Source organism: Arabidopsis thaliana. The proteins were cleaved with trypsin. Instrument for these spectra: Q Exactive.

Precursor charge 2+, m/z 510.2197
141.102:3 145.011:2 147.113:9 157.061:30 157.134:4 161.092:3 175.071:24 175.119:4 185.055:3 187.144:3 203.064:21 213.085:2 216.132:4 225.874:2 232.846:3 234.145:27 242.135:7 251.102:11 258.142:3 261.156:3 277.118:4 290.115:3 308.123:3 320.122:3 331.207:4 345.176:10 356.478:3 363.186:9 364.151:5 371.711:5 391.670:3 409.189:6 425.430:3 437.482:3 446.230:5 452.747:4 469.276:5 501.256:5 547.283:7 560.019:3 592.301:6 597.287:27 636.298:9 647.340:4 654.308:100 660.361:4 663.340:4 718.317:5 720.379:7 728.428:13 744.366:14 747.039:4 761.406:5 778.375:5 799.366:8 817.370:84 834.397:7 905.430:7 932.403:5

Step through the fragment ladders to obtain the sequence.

The precursor ion (m/z 510.2197, charge 2+) has a neutral mass of 1018.425 Da.

y series, C-terminal residue first, counted from water plus a proton (19.018):
y1 147.113: +128.095 = K
y2 234.145: +87.032 = S
y3 363.186: +129.041 = E
y5 597.287: +234.101 = maybe A + Y, or F + S, or H + P; order not shown
y6 654.308: +57.021 = G
y7 817.370: +163.062 = Y
y8 932.403: +115.033 = D
From: last y ion; to: whole peptide (MH+); difference: 87.03 = S

Combined: SDYG<gap 234.101>ESK. These steps give only the mass of each gap.

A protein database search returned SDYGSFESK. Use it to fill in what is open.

SF weighs 234.100, for the gap of 234.101.
Its calculated mass is 1018.424 Da, and the precursor gives 1018.425.

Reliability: almost certain
Annotation: y(1) (147.113) | a(2) (175.071) | b(2)-H2O (185.055) | b(2) (203.064) | y(2)-H2O (216.132) | y(2) (234.145) | internal-FE (277.118) | internal-YGS-H2O (290.115) | internal-YGS (308.123) | y(3)-H2O (345.176) | y(3) (363.186) | internal-SFE (364.151) | y(7)^2+ (409.189) | y(5) (597.287) | y(6)-H2O (636.298) | y(6) (654.308) | y(7)-H2O (799.366) | y(7) (817.370) | y(8) (932.403)